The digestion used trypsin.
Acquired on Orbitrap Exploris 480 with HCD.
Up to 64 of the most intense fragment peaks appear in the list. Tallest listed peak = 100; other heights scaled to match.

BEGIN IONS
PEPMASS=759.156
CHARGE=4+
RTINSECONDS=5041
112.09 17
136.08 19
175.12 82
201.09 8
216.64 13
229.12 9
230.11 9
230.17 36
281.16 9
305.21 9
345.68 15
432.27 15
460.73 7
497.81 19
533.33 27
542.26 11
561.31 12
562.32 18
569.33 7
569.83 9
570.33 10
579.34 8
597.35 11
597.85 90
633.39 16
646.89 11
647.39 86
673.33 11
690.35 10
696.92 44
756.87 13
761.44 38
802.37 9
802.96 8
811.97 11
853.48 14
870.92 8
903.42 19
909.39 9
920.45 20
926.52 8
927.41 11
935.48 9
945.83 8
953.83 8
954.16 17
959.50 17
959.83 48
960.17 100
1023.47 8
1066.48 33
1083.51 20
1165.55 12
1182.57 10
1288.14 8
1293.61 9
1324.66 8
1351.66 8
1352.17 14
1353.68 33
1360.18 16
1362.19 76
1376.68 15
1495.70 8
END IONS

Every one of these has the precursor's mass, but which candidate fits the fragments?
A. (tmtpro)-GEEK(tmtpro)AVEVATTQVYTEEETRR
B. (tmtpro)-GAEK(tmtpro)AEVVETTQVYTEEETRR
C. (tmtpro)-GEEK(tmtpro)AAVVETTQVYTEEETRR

Best fit: B
b and y ions matched: 18 for A, 24 for B and 22 for C.

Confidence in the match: 0.99
Identified fragments:
b6++: 597.85
b7++: 647.39
y1: 175.12
b8++: 696.92
b9++: 761.44
y8-NH3: 1066.48
b5++: 533.33
y8: 1083.51
y7: 920.45
b4++: 497.81
y7-NH3: 903.42
imm(Y): 136.08
b3: 562.32
imm(R-NH3): 112.09
b20+++ isotope: 954.16
int. AEK(tmtpro): 633.39
y3: 432.27
y5++: 345.68
b11-H2O++: 853.48
y3++: 216.64
y12++: 756.87
y4: 561.31
y9-NH3: 1165.55
y5-NH3: 673.33
y8++: 542.26
b10++: 811.97
y5: 690.35
y9: 1182.57
y4++: 281.16
int. TQ: 230.11
y6-NH3: 802.37
int. EV: 229.12
intact tag: 305.21
y10-NH3: 1293.61
b12++: 926.52
y12-NH3: 1495.70
b20+++: 953.83
y14++: 870.92
b10-H2O++: 802.96
int. AE: 201.09
y7++: 460.73